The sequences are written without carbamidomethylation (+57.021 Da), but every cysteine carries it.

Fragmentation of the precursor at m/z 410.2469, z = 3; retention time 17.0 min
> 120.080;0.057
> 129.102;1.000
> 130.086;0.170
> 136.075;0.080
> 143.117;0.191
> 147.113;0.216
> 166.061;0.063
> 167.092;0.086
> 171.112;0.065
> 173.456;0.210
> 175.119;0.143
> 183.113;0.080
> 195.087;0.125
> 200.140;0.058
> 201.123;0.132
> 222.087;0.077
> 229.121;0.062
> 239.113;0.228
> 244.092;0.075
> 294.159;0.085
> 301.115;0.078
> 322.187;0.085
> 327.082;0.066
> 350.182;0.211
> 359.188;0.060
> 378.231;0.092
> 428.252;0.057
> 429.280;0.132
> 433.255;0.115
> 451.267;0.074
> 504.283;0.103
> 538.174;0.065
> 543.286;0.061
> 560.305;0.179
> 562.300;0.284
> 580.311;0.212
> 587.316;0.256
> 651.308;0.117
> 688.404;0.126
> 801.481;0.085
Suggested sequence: AKEVLKNEGIK, 99%
Chemical formula: C54H97N15O17 | Theoretical neutral mass: 1227.7187 Da | Precursor mass error: +0.1 ppm | Explained intensity: 36% | Protein's organism: Fusobacterium nucleatum | Observed mass: 1227.719 Da | Residues the ladder does not order: A1-K2, E3-V4, N7-I10
Peak identities:
129.102	y1-H2O+
130.086	y1-NH3+
147.113	y1+
183.113	b2-NH3+
200.140	b2+
428.252	b4+
543.286	y5-NH3+
560.305	y5+
688.404	y6+
801.481	y7+

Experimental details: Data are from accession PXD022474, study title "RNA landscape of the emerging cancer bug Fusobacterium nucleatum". Sampled organism(s): Fusobacterium nucleatum subsp. nucleatum ATCC 23726. Sample details: strain: ATCC 23726. Enzymatic digestion was performed using trypsin. Data were collected with HCD fragmentation on Orbitrap Fusion.